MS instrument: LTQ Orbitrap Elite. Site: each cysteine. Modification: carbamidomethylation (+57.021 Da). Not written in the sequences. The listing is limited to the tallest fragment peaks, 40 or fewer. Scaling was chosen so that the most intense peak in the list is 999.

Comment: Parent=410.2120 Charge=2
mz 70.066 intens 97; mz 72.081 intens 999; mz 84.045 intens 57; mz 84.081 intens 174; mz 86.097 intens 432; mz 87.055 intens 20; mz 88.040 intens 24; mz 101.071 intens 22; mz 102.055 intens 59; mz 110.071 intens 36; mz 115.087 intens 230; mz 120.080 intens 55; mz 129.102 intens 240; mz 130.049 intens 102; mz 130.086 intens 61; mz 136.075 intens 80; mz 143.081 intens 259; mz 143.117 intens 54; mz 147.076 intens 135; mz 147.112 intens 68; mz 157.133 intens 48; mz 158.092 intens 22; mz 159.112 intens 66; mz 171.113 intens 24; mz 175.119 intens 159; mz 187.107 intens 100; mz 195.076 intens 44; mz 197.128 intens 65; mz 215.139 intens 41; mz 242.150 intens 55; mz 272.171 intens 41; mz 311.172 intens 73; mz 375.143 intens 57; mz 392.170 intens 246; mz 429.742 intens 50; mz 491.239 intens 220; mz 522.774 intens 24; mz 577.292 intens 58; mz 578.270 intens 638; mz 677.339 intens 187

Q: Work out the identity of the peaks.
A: {"y1": 175.119, "y3": 392.170, "y4": 491.239, "y5": 578.270, "y6": 677.339, "b2": 143.081, "b3": 242.150, "y1-NH3": 158.092, "y3-NH3": 375.143, "b4-H2O": 311.172, "a2": 115.087, "internal AV-CO": 143.117, "internal VS-CO": 159.112, "internal AV": 171.113, "internal VS": 187.107, "immonium V": 72.081}

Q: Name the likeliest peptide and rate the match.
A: AAVSVGCR
ID confidence: 0.99